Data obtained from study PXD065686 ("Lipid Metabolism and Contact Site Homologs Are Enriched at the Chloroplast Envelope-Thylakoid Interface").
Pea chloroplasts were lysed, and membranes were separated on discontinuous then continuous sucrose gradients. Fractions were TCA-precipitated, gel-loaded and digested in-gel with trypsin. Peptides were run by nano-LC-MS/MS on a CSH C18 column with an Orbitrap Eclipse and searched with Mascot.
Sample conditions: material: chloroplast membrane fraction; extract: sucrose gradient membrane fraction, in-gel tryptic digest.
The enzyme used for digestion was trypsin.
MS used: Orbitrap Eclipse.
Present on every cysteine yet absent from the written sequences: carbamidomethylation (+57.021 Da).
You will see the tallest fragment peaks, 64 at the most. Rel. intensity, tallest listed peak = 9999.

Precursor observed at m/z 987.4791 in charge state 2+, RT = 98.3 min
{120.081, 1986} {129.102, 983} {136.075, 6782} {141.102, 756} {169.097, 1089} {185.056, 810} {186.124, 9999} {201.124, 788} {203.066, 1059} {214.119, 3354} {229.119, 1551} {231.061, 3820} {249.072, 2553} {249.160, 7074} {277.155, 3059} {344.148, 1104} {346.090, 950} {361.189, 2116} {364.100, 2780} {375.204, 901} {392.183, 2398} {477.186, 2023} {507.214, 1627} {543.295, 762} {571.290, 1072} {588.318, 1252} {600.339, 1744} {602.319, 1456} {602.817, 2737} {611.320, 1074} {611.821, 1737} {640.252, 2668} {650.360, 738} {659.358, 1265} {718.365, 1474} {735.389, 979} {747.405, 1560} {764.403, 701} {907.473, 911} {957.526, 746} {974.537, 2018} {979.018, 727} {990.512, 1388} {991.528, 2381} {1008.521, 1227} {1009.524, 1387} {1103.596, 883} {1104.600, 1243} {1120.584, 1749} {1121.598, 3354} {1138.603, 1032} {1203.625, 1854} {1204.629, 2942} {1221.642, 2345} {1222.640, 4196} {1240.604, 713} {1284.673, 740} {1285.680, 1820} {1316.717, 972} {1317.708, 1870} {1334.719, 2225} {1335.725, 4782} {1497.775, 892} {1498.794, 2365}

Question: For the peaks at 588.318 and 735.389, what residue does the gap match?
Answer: They sit 147.071 apart, and that matches phenylalanine (F) (residue mass 147.068).

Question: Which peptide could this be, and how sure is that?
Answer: NVFGGLFKQETIYIDDD - 0.99

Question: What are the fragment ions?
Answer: y_2+ 249.072; y_3+ 364.100; y_4+ 477.186; y_5+ 640.252; b_2+ 214.119; b_3+ 361.189; b_6+ 588.318; b_7+ 735.389; b_10+ 1120.584; b_11+ 1221.642; b_11++ 611.320; b_12+ 1334.719; b_13+ 1497.775; y_2-H2O+ 231.061; y_3-H2O+ 346.090; b_6-NH3+ 571.290; b_7-NH3+ 718.365; b_11-H2O+ 1203.625; b_11-H2O++ 602.319; b_12-H2O+ 1316.717; b_12-NH3+ 1317.708; b_12-NH3++ 659.358; a_2+ 186.124; int ID-CO 201.124; int ID 229.119; int IY-CO 249.160; int IY 277.155; int IDD 344.148; int FGGL 375.204; int YID 392.183; int YIDD 507.214; imm(F) 120.081; imm(Y) 136.075

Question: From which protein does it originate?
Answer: NAD(P)-binding domain-containing protein (KIW84_075688, A0A9D4ZZT6, Pisum sativum), residues 487 to 503.

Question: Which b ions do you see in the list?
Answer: b2, b3, b6, b7, b10, b11, b12 and b13.

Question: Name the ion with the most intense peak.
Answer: Ion: a_2+. m/z: 186.124. Corresponds to the first 2 residues (NV), charge 1+, minus CO.

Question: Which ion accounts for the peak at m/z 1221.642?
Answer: The m/z 1221.642 peak is b_11+, meaning the first 11 residues (NVFGGLFKQET), charge 1+.